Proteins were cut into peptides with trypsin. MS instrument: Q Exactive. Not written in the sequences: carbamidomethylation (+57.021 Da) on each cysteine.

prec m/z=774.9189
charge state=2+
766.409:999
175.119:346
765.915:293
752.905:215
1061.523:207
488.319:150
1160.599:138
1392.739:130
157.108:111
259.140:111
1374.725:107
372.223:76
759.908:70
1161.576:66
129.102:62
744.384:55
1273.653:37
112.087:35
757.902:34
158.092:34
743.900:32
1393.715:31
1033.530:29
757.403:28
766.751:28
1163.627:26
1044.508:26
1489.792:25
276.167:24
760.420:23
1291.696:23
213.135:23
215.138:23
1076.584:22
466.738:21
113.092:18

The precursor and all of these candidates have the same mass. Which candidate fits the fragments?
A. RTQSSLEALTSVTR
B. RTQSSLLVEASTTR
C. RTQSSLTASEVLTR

(C)
b and y ions that find a matching peak: 8 for A, 8 for B and 11 for C.

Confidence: 99%
Peak assignments:
175.119  y1
276.167  y2
488.319  y4
1076.584  y10
1163.627  y11
1291.696  y12
1392.739  y13
466.738  b9++
1061.523  b10
1160.599  b11
1374.725  b13
157.108  y1-H2O
158.092  y1-NH3
259.140  y2-NH3
372.223  y3-NH3
1044.508  b10-NH3
1033.530  a10
765.915  precursor-H2O++
766.409  precursor-NH3++
215.138  int. LT
112.087  imm R-NH3